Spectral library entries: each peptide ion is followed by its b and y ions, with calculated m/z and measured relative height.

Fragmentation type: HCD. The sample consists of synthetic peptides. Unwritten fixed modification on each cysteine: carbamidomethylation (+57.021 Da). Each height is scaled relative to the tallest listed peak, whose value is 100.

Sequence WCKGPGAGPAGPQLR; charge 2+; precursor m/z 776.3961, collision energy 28
175.119	11	y1
347.117	47	b2
475.212	18	b3
510.783	3	y11 2+
513.314	3	y4
532.234	26	b4
539.294	3	y12 2+
570.336	9	y5
603.341	100	y13 2+
683.356	34	y14 2+
738.426	16	y7
757.345	14	b7
795.447	46	y8
814.366	3	b8
866.484	3	y9
982.456	3	b10
1020.559	62	y11
1039.478	3	b11
1077.580	98	y12
1205.675	22	y13
1377.673	2	b14

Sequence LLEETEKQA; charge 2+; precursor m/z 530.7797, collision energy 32
218.114	11	y2
227.175	71	b2
346.208	29	y3
356.218	11	b3
475.251	10	y4
576.299	22	y5
705.341	31	y6
834.384	100	y7
947.468	33	y8

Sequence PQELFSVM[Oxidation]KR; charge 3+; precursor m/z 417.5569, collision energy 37
175.119	67	y1
225.628	4	y3 2+
226.119	65	b2
275.163	4	y4 2+
303.214	28	y2
318.679	7	y5 2+
355.161	100	b3
392.213	7	y6 2+
450.249	31	y3
468.245	42	b4
549.318	14	y4
615.314	5	b5
636.350	27	y5
783.418	10	y6
896.502	3	y7

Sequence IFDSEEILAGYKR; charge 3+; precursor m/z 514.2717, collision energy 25
175.119	1	y1
261.160	11	b2
354.214	1	y6 2+
376.187	2	b3
475.277	2	y8 2+
523.299	6	y4
539.798	3	y9 2+
583.314	14	y10 2+
594.336	9	y5
640.828	100	y11 2+
707.420	9	y6
714.362	69	y12 2+
721.304	2	b6
820.504	4	y7
834.388	2	b7
949.547	2	y8

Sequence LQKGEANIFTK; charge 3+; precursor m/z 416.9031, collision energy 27
147.113	48	y1
242.150	22	b2
248.160	54	y2
254.660	6	y4 2+
314.177	7	b6 2+
371.198	9	b7 2+
395.229	100	y3
427.740	6	b8 2+
504.280	60	y9 2+
508.313	45	y4
556.309	15	b5
568.309	34	y10 2+
622.356	25	y5
627.346	18	b6
693.393	21	y6
741.389	33	b7
854.473	7	b8
879.457	42	y8

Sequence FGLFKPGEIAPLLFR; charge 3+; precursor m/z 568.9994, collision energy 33
175.119	7	y1
205.097	13	b2
318.181	13	b3
322.187	5	y2
323.208	39	y5 2+
358.726	3	y6 2+
435.271	19	y3
438.734	2	b8 2+
465.250	3	b4
548.355	18	y4
556.827	7	y10 2+
593.345	3	b5
620.874	8	y11 2+
645.408	100	y5
694.408	3	y12 2+
716.445	21	y6
750.951	2	y13 2+
779.461	10	y14 2+
829.529	5	y7
876.461	28	b8
989.545	11	b9
1015.594	3	y9
1060.583	5	b10
1112.646	32	y10